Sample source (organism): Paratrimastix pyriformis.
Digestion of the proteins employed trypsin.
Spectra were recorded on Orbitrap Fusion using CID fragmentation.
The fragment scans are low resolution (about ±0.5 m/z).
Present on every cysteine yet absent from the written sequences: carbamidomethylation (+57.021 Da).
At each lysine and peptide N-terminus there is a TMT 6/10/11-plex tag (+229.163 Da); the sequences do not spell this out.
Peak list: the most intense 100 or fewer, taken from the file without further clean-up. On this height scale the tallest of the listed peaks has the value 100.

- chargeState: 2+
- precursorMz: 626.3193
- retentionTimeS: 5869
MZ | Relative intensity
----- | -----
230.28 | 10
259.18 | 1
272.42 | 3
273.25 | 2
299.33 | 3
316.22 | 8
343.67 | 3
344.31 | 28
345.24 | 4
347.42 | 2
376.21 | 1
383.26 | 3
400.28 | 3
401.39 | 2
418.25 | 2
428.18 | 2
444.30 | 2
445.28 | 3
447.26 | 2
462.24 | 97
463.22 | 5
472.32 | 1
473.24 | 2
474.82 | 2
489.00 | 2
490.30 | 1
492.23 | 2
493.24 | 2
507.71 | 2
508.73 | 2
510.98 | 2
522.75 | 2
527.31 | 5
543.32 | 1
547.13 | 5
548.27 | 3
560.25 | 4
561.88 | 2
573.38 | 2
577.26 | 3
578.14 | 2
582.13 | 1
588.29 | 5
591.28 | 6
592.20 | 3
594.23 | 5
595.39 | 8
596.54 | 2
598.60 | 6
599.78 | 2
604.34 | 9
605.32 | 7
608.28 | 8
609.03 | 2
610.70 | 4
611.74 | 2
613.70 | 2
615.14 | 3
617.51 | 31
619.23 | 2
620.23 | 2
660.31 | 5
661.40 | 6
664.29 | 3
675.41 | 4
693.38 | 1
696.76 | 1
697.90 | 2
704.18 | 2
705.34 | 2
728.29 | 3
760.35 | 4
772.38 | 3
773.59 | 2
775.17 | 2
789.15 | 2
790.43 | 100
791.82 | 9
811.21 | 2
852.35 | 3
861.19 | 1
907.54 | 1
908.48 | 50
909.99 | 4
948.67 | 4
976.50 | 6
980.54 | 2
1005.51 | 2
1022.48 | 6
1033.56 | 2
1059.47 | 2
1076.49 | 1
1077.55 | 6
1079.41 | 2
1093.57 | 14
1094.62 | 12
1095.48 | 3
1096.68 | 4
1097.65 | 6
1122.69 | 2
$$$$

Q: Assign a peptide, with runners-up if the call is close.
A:
1) NPFSDWTR - high

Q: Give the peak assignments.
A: 316.22 a1; 344.31 b1; 445.28 y3-NH3; 462.24 y3; 463.22 y3 iso1; 577.26 y4; 588.29 b3; 617.51 p-H2O++; 664.29 y5; 675.41 b4; 772.38 b5-H2O; 790.43 b5; 908.48 y7; 976.50 b6; 1059.47 b7-H2O; 1077.55 b7